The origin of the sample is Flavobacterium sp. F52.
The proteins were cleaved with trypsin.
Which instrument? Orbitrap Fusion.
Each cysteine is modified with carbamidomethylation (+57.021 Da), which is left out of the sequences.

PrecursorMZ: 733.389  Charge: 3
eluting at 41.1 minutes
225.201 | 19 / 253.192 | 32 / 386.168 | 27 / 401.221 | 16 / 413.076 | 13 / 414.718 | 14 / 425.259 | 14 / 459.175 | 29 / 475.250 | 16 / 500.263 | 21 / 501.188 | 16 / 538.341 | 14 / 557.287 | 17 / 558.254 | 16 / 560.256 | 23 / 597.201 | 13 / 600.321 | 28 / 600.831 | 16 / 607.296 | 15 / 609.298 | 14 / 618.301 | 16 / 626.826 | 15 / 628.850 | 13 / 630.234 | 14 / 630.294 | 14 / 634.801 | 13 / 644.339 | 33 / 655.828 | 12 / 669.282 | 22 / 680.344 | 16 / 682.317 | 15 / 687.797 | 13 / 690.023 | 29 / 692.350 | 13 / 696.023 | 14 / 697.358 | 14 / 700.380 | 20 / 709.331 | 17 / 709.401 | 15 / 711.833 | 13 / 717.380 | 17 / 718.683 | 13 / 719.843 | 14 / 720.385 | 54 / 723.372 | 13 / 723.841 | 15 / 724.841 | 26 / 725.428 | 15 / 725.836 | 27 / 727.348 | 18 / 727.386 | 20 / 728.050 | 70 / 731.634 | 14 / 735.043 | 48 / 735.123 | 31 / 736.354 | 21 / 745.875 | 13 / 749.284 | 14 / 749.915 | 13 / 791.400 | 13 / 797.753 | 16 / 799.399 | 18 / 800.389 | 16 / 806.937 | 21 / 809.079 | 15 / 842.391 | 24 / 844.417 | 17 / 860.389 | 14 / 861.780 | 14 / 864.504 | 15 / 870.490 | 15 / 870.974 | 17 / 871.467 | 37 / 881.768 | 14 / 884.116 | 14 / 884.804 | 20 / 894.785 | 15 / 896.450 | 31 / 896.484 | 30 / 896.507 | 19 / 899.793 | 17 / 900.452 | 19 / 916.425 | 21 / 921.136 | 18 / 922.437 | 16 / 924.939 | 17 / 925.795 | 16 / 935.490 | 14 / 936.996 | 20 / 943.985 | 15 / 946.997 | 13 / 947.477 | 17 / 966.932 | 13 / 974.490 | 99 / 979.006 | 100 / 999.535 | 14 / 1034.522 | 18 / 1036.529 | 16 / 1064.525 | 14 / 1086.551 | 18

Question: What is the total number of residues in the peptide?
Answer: Peptide length = 19 residues.

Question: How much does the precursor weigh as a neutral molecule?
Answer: The expression (m/z − 1.00728) × 3 evaluates to 2197.145 Da.

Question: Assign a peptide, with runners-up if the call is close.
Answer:
1. IQSEQNVLSISEFNAIIHR (99%)

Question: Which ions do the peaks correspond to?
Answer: y3 at 425.259; y8(2+) at 500.263; y4 at 538.341; y10(2+) at 600.321; b6-H2O at 682.317; y12(2+) at 700.380; parent-H2O(3+) at 727.386; y13(2+) at 749.915; b7 at 799.399; y14(2+) at 806.937; y7 at 870.490; y15(2+) at 870.974; y16(2+) at 935.490; y17(2+) at 979.006; y8 at 999.535; y18-NH3(2+) at 1034.522; y9 at 1086.551

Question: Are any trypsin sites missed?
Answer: No missed sites.